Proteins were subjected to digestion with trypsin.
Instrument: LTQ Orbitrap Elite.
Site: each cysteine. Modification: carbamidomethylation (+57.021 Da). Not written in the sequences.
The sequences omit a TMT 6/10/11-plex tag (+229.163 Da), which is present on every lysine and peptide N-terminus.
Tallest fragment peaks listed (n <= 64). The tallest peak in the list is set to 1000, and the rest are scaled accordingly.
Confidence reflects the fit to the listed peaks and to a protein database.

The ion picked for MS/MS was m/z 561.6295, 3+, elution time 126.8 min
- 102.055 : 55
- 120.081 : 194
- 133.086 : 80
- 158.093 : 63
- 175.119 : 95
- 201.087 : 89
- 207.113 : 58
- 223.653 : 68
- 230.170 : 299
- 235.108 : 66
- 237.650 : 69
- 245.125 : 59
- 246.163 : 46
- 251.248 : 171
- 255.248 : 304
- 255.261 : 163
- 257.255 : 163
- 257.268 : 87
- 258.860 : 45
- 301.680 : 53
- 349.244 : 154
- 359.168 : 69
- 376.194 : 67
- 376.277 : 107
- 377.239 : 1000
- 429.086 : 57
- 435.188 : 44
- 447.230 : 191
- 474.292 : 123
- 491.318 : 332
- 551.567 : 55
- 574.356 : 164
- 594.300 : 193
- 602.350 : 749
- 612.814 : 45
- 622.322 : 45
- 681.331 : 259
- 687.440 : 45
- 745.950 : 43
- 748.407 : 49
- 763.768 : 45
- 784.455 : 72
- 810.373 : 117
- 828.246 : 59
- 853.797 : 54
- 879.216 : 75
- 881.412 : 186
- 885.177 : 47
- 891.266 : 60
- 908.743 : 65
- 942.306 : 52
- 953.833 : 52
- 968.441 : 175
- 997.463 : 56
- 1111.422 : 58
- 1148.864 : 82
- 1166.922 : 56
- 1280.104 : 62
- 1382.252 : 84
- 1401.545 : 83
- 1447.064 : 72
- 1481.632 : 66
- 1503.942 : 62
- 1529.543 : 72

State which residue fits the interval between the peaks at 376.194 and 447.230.
The gap amounts to 71.036; the matching residue is alanine (A) at residue mass 71.037.

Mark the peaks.
  175.119 y1
  376.194 y3
  447.230 y4
  594.300 y5
  681.331 y6
  810.373 y7
  881.412 y8
  968.441 y9
  377.239 b1
  474.292 b2
  602.350 b3
  158.093 y1-17
  245.125 y2-17
  359.168 y3-17
  784.455 b5-18
  349.244 a1
  574.356 a3
  201.087 internal AE
  207.113 internal SF-28
  235.108 internal SF
  435.188 internal AESF
  102.055 immonium E
  120.081 immonium F
  230.170 cleaved tag

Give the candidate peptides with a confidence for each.
FPQLSAESFANSR (confident)

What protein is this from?
Fatty acid synthase (A0A3Q2DYF7), residues 1573 to 1585 (not unique: other genes encoding it, 1).